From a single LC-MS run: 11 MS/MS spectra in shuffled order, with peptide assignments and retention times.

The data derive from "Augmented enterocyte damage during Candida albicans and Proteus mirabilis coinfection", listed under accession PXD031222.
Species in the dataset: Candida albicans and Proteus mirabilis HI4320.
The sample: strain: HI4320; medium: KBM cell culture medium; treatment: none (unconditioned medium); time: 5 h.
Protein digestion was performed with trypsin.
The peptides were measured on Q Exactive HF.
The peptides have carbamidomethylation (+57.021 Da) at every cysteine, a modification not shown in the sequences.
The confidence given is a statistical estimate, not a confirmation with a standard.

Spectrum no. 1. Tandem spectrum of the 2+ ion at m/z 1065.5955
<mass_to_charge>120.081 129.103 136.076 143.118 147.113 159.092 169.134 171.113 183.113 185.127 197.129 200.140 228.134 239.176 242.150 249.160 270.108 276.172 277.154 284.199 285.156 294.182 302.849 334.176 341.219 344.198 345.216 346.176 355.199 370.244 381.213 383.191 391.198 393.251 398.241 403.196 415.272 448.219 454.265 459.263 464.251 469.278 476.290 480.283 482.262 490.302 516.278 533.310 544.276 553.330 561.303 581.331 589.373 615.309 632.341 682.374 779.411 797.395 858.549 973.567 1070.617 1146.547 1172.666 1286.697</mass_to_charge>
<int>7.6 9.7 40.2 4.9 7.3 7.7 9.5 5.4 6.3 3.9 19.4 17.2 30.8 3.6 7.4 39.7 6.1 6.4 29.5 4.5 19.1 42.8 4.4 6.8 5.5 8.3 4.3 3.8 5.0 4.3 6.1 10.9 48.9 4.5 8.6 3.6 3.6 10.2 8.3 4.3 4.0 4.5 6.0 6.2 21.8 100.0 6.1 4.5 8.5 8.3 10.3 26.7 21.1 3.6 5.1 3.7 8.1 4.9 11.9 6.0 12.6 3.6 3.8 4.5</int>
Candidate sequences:
1) YINIGIAVDTPN[Deamidated]GLVVPVFK - 98%
Peak identities: 120.081 (immonium F); 129.103 (y1-H2O); 136.076 (immonium Y); 143.118 (internal IG-CO); 147.113 (y1); 169.134 (internal VP-CO); 171.113 (internal IG); 185.127 (internal IA); 197.129 (internal VP); 200.140 (internal IN-CO); 228.134 (internal IN); 242.150 (internal GIA); 249.160 (a2); 270.108 (internal PN[Deamidated]G); 276.172 (y2-H2O); 277.154 (b2); 284.199 (internal IGI); 285.156 (internal NIG); 294.182 (y2); 341.219 (internal INI); 344.198 (internal PVF); 383.191 (internal PN[Deamidated]GL); 391.198 (b3); 393.251 (y3); 398.241 (internal INIG); 482.262 (internal PN[Deamidated]GLV); 490.302 (y4); 533.310 (a5); 544.276 (b5-NH3); 561.303 (b5); 581.331 (internal PN[Deamidated]GLVV); 589.373 (y5); 858.549 (y8); 973.567 (y9); 1070.617 (y10); 1286.697 (y12)
Retention time: 167.3 min

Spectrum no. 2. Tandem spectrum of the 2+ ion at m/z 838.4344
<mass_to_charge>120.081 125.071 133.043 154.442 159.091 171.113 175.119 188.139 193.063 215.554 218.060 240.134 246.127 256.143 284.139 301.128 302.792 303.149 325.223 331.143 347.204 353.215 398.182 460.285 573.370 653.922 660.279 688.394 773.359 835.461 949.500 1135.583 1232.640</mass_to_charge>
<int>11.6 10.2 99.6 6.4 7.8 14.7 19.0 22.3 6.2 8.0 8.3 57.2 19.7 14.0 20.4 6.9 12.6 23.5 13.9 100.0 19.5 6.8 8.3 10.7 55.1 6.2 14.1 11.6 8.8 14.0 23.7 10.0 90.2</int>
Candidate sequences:
1) LGCIPWNFDLIATR - 99%
Peak identities: 120.081 (immonium F); 133.043 (immonium C(cam)); 159.091 (immonium W); 171.113 (b2); 175.119 (y1); 218.060 (internal GC); 256.143 (internal PW-CO); 284.139 (internal PW); 301.128 (internal WN); 303.149 (a3); 331.143 (b3); 347.204 (y3); 398.182 (internal PWN); 460.285 (y4); 573.370 (y5); 660.279 (internal PWNFD); 688.394 (y6); 773.359 (internal PWNFDL); 835.461 (y7); 949.500 (y8); 1135.583 (y9); 1232.640 (y10)
Retention time: 161.0 min

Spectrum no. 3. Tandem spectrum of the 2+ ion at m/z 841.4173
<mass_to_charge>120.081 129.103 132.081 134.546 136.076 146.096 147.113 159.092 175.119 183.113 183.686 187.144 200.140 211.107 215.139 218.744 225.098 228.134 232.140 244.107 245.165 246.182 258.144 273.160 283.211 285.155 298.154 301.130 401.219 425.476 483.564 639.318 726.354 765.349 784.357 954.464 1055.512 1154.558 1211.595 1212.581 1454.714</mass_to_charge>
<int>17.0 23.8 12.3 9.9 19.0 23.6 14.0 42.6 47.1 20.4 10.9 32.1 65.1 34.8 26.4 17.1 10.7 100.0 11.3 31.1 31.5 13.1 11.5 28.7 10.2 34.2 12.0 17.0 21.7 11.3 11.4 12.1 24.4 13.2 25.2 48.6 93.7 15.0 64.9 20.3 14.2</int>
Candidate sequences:
1) NLGWGVTLGGGYSSSAR - 99%
Peak identities: 136.076 (immonium Y); 159.092 (immonium W); 175.119 (y1); 187.144 (internal TL-CO); 200.140 (a2); 211.107 (b2-NH3); 215.139 (internal TL); 228.134 (b2); 244.107 (internal GW); 258.144 (internal GVT); 285.155 (b3); 301.130 (internal GWG); 784.357 (y8); 954.464 (y10); 1055.512 (y11); 1211.595 (y13); 1454.714 (y15)
Retention time: 107.8 min

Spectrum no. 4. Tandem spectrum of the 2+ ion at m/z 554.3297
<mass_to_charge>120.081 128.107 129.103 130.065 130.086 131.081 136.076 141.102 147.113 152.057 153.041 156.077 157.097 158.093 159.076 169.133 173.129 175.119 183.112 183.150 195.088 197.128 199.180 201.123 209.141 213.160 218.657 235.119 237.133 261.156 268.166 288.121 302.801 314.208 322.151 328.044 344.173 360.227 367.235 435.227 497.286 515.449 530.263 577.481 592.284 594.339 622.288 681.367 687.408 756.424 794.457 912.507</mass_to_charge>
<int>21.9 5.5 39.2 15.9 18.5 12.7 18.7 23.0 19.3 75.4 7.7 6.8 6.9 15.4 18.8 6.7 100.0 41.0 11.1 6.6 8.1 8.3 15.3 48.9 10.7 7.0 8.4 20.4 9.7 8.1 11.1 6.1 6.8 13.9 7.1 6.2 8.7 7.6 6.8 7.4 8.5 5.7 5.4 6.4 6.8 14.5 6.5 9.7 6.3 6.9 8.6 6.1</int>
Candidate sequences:
1) TVLISPHVNK - 99%
Peak identities: 129.103 (y1-H2O); 130.086 (y1-NH3); 147.113 (y1); 173.129 (a2); 183.112 (b2-H2O); 201.123 (b2); 261.156 (y2); 314.208 (b3); 322.151 (internal SPH); 360.227 (y3); 497.286 (y4); 594.339 (y5); 681.367 (y6); 794.457 (y7)
Retention time: 29.2 min

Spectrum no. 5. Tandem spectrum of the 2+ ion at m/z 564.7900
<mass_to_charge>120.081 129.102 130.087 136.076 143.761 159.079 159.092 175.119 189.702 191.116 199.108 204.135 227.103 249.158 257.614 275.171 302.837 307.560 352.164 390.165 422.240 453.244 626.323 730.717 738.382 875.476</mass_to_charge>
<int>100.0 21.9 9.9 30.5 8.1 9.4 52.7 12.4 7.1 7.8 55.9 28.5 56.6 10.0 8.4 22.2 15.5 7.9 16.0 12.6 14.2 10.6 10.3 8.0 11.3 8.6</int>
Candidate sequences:
1) PEYLGFFAGK - 99%
Peak identities: 120.081 (immonium F); 129.102 (y1-H2O); 130.087 (y1-NH3); 136.076 (immonium Y); 199.108 (a2); 204.135 (y2); 227.103 (b2); 275.171 (y3); 352.164 (internal GFF); 390.165 (b3); 422.240 (y4); 626.323 (y6)
Retention time: 103.6 min

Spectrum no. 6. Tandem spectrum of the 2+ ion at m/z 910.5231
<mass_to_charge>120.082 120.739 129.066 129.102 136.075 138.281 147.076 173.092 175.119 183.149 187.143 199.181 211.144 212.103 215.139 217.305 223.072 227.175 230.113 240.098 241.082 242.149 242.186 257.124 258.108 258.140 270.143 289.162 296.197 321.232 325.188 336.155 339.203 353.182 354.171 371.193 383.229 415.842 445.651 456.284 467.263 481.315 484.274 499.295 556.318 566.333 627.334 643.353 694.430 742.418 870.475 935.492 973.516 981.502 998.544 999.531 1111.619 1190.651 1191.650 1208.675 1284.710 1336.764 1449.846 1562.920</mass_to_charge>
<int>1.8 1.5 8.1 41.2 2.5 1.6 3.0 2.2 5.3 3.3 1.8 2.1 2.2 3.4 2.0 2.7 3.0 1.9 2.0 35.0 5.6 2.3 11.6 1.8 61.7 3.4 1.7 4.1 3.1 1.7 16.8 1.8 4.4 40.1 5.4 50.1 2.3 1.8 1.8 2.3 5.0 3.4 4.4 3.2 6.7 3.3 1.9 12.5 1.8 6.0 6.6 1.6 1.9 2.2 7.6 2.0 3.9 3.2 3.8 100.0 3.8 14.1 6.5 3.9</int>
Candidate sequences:
1) EQLLKPLQQVSGPLGGR - 99%
Peak identities: 175.119 (y1); 183.149 (internal PL-CO); 199.181 (internal LL-CO); 211.144 (internal PL); 227.175 (internal LL); 230.113 (a2); 240.098 (b2-H2O); 241.082 (b2-NH3); 242.149 (internal QL); 242.186 (internal LK); 257.124 (internal QQ); 258.108 (b2); 289.162 (y3); 325.188 (internal GPLG); 339.203 (internal PLQ); 353.182 (b3-H2O); 354.171 (b3-NH3); 371.193 (b3); 456.284 (a4); 467.263 (internal PLQQ); 484.274 (b4); 499.295 (y5); 556.318 (y6); 643.353 (y7); 742.418 (y8); 870.475 (y9); 981.502 (y10-NH3); 998.544 (y10); 1111.619 (y11); 1190.651 (y12-H2O); 1191.650 (y12-NH3); 1208.675 (y12); 1336.764 (y13); 1449.846 (y14); 1562.920 (y15)
Retention time: 85.1 min

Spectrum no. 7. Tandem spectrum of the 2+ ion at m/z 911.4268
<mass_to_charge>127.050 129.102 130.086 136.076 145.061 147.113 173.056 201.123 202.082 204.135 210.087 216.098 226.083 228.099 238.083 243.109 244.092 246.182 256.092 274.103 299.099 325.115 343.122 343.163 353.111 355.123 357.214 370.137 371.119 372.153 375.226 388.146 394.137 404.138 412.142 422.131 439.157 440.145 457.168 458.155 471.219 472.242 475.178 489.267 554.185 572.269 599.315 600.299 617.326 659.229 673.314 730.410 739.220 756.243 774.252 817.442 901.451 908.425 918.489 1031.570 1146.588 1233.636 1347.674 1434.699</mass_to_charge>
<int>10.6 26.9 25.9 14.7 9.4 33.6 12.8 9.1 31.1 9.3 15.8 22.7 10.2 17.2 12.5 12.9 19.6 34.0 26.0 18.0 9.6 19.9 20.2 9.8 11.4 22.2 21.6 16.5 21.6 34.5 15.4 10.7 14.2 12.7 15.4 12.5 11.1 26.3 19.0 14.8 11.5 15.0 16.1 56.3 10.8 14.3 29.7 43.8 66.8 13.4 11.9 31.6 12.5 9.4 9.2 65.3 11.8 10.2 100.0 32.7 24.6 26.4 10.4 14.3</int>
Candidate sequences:
1) N[Deamidated]GTNSNSDITSIQNEVK - 95%
Peak identities: 129.102 (y1-H2O); 130.086 (y1-NH3); 145.061 (a2); 147.113 (y1); 173.056 (b2); 201.123 (internal SI); 202.082 (internal NS); 216.098 (internal TN); 226.083 (internal NE-H2O); 243.109 (internal QN); 244.092 (internal NE); 246.182 (y2); 256.092 (b3-H2O); 274.103 (b3); 343.163 (internal NEV); 357.214 (y3-H2O); 370.137 (b4-H2O); 371.119 (b4-NH3); 372.153 (internal QNE); 375.226 (y3); 388.146 (b4); 404.138 (internal SNSD); 457.168 (b5-H2O); 458.155 (b5-NH3); 471.219 (internal QNEV); 472.242 (y4-NH3); 475.178 (b5); 489.267 (y4); 599.315 (y5-H2O); 600.299 (y5-NH3); 617.326 (y5); 659.229 (b7-NH3); 730.410 (y6); 774.252 (b8-NH3); 817.442 (y7); 918.489 (y8); 1031.570 (y9); 1233.636 (y11); 1347.674 (y12); 1434.699 (y13)
Retention time: 65.5 min

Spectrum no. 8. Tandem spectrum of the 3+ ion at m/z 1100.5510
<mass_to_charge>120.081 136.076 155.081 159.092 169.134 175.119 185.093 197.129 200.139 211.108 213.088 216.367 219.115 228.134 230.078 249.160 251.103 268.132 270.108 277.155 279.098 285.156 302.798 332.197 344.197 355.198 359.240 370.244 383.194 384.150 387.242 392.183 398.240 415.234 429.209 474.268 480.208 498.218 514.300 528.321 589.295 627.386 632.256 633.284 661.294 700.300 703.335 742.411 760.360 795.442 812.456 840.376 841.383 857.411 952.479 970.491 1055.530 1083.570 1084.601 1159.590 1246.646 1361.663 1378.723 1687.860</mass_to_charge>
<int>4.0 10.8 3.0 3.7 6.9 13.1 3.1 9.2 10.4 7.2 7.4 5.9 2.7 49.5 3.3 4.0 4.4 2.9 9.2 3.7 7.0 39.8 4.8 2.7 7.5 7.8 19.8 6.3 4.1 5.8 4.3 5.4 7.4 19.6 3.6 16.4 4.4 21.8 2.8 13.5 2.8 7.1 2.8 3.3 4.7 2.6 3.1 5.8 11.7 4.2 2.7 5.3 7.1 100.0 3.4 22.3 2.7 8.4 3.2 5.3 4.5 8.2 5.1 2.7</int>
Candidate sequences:
1) NLGIPVFAIVDTNSDPDGIDYIIPGNDDAIR - 99%
Peak identities: 120.081 (immonium F); 136.076 (immonium Y); 155.081 (internal PG); 169.134 (internal PV-CO); 175.119 (y1); 185.093 (internal DP-CO); 197.129 (internal PV); 200.139 (a2); 211.108 (b2-NH3); 213.088 (internal DP); 228.134 (b2); 230.078 (internal ND); 249.160 (internal YI-CO); 251.103 (internal DY-CO); 268.132 (b3-NH3); 270.108 (internal PDG); 277.155 (internal YI); 279.098 (internal DY); 285.156 (b3); 332.197 (internal FAI); 344.197 (internal PVF); 359.240 (y3); 370.244 (a4); 383.194 (internal PDGI); 384.150 (internal PGND); 392.183 (internal IDY); 398.240 (b4); 415.234 (internal PVFA); 429.209 (y8^2); 474.268 (y4); 498.218 (internal PDGID); 528.321 (internal PVFAI); 589.295 (y5); 627.386 (internal PVFAIV); 703.335 (y6); 760.360 (y7); 795.442 (b8-NH3); 840.376 (y8-NH3); 857.411 (y8); 952.479 (y9-H2O); 970.491 (y9); 1083.570 (y10); 1246.646 (y11); 1361.663 (y12)
Retention time: 175.7 min

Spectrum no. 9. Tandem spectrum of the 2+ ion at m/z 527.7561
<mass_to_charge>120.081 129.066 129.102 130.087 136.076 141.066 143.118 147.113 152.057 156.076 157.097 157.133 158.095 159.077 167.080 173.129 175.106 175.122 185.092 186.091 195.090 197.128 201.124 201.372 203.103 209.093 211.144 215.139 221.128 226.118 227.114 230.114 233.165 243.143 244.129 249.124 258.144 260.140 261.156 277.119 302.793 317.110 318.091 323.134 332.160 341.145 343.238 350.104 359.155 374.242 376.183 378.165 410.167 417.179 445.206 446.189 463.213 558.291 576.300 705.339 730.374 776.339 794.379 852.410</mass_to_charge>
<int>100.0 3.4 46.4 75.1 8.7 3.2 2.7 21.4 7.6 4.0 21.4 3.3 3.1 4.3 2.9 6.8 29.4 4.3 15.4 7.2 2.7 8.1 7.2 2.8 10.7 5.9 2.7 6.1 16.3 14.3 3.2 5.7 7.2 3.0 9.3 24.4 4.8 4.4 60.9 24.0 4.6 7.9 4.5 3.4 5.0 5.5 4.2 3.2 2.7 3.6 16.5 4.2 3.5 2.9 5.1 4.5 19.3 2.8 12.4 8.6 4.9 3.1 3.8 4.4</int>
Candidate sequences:
1) TTFEISN[Deamidated]NK - 98%
Peak identities: 120.081 (immonium F); 129.102 (y1-H2O); 130.087 (y1-NH3); 147.113 (y1); 173.129 (internal IS-CO); 175.106 (a2); 185.092 (b2-H2O); 201.124 (internal IS); 203.103 (b2); 221.128 (internal TF-CO); 244.129 (y2-NH3); 249.124 (internal TF); 261.156 (y2); 277.119 (internal FE); 317.110 (internal SN[Deamidated]N); 332.160 (b3-H2O); 359.155 (y3-NH3); 376.183 (y3); 378.165 (internal TFE); 445.206 (y4-H2O); 446.189 (y4-NH3); 463.213 (y4); 558.291 (y5-H2O); 576.300 (y5); 705.339 (y6); 776.339 (b7-H2O); 852.410 (y7)
Retention time: 33.1 min

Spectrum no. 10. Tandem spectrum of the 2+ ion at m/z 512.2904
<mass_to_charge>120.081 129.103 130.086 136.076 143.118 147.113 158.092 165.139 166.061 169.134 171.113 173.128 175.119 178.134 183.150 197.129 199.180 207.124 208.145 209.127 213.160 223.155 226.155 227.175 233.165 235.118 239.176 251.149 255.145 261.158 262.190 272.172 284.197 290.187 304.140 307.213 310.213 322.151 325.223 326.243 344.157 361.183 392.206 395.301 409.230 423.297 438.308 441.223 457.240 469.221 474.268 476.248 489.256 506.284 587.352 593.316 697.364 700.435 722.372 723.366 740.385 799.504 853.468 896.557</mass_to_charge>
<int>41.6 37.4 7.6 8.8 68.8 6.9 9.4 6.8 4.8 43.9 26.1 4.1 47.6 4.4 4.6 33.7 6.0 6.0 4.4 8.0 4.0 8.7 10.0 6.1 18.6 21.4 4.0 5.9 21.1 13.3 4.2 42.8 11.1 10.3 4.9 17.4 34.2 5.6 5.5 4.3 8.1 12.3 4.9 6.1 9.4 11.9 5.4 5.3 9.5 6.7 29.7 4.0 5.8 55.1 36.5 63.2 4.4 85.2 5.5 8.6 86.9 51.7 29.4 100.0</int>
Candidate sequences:
1) GIIFSPHPR - 99%
Peak identities: 120.081 (immonium F); 143.118 (a2); 158.092 (y1-NH3); 171.113 (b2); 175.119 (y1); 199.180 (internal II-CO); 207.124 (internal PH-CO); 227.175 (internal II); 233.165 (internal IF-CO); 235.118 (internal PH); 255.145 (y2-NH3); 261.158 (internal IF); 272.172 (y2); 284.197 (b3); 304.140 (internal SPH-H2O); 322.151 (internal SPH); 392.206 (y3-NH3); 409.230 (y3); 469.221 (internal FSPH); 489.256 (y4-NH3); 506.284 (y4); 593.316 (y5); 722.372 (y6-H2O); 740.385 (y6); 853.468 (y7)
Retention time: 35.6 min

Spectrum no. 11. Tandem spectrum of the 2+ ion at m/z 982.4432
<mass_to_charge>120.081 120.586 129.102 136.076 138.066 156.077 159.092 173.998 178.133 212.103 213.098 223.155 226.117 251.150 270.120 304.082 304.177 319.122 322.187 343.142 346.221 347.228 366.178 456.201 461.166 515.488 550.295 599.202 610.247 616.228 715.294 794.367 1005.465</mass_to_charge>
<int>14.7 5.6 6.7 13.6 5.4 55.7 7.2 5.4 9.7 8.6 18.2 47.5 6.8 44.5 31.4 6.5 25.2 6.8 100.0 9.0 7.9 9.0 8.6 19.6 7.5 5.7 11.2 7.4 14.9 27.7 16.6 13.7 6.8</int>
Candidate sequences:
1) ALHIDEDPNMIVCWGGH - 99%
Peak identities: 138.066 (y1-H2O); 156.077 (y1); 159.092 (immonium W); 212.103 (internal PN); 213.098 (y2); 223.155 (internal LH-CO); 251.150 (internal LH); 270.120 (y3); 304.177 (b3-H2O); 322.187 (b3); 343.142 (internal PNM); 366.178 (internal HID); 456.201 (y4); 550.295 (b5); 616.228 (y5); 715.294 (y6); 794.367 (b7); 1005.465 (b9)
Retention time: 127.8 min